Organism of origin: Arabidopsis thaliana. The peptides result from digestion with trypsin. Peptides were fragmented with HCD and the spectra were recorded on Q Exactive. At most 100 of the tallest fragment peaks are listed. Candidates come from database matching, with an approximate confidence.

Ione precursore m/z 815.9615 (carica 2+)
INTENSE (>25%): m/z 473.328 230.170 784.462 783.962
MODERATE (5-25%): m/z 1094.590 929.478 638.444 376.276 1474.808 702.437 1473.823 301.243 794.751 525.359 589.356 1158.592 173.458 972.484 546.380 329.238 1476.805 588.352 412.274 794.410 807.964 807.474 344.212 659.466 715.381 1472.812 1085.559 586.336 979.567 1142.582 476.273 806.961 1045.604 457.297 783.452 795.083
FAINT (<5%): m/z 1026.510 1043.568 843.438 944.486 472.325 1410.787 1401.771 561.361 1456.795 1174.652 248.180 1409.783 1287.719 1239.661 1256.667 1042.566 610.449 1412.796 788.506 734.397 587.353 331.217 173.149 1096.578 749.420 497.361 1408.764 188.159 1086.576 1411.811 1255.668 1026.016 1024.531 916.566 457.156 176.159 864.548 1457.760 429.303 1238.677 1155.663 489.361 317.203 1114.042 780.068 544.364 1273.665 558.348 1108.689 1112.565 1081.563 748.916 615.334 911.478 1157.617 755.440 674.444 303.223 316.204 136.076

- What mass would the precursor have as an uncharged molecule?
  Take the m/z, subtract 1.00728, multiply what remains by 2, and you get 1629.908 Da.

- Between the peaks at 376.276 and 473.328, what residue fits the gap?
  Between the peaks lies a gap of 97.052, matching proline (P), for which the residue mass is 97.053.

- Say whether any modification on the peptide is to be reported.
  Yes, record a TMT 6/10/11-plex tag on the N-terminus, oxidation on M2 and a TMT 6/10/11-plex tag on K10.

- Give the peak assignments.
  - 376.276: y1 +K(tmt)
- 473.328: y2 +P
- 588.352: y3 +D
- 929.478: y6 +PED
- 1042.566: y7 +L
- 1155.663: y8 +L
- 329.238: b1 +(tmt)-V
- 476.273: b2 +M(ox)
- 589.356: b3 +L
- 702.437: b4 +L
- 1043.568: b7 +PED
- 1158.592: b8 +D
- 1255.668: b9 +P
- 911.478: y6-18
- 1024.531: y7-18
- 1238.677: y9-64
- 412.274: b2-64
- 525.359: b3-64
- 638.444: b4-64
- 979.567: b7-64
- 1094.590: b8-64
- 301.243: a1
- 561.361: a3
- 674.444: a4
- 783.962: p-64^2+
- 806.961: p-18^2+
- 457.156: int PEDD
- 230.170: whole tag
- 784.462: p-64^2+ isotope
- 1256.667: b9 isotope

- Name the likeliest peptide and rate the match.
  (tmt)-VM(ox)LLPEDDPK(tmt) (99%)

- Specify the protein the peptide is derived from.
  Ferredoxin--NADP reductase, root isozyme 1, chloroplastic (RFNR1, Q9M0V6), residues 218 to 227; number of other genes with the same peptide: 2.

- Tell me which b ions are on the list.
  b1, b2, b3, b4, b7, b8 and b9.